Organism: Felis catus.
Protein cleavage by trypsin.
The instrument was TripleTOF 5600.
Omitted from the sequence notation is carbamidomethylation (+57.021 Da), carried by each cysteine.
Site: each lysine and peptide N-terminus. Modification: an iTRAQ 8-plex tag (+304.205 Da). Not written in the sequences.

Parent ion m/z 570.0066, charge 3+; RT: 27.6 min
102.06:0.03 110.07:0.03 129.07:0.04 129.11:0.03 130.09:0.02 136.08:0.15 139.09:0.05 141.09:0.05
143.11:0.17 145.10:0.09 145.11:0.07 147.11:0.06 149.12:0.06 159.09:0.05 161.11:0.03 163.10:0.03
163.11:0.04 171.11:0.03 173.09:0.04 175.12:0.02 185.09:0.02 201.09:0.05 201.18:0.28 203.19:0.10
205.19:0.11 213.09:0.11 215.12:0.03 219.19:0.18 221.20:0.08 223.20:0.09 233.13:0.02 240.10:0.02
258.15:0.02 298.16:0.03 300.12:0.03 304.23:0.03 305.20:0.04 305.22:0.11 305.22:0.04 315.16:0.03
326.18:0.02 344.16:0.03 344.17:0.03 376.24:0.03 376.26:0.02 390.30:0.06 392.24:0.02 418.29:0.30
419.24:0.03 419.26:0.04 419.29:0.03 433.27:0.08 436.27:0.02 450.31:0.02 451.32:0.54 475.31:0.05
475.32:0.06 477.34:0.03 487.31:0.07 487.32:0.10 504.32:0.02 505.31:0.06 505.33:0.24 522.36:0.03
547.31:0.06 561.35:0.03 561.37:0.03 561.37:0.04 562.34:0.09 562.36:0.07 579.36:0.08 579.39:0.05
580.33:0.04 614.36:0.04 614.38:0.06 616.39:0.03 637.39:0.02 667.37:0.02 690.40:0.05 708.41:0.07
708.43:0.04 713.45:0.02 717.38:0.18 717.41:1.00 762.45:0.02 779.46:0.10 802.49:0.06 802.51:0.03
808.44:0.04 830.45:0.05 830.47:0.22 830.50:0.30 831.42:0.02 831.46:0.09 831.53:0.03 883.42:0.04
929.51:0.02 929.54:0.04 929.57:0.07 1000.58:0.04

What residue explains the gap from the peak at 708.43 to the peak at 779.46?
The gap is 71.03, which matches alanine (A), residue mass 71.04.

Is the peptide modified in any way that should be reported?
No modifications to list.

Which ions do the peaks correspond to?
- 102.06: imm(E)
- 171.11: internal-VA
- 173.09: internal-AE-CO
- 185.09: internal-SP
- 201.09: internal-AE
- 213.09: internal-PD
- 300.12: internal-SPD
- 305.22: tag ion
- 390.30: a1
- 418.29: b1
- 451.32: y1
- 477.34: a2
- 487.31: y6-H2O^2+
- 487.32: b2-H2O
- 505.33: b2
- 561.37: y2-H2O
- 562.34: y2-NH3
- 579.39: y2
- 690.40: y3-H2O
- 708.43: y3
- 717.41: b4
- 779.46: y4
- 830.50: b5
- 929.57: b6
- 1000.58: b7

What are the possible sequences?
LSPDIVAEQK
Estimated probability: 99%

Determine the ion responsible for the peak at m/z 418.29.
m/z 418.29 is assigned as b1, that is, the first residue (L), charge 1+.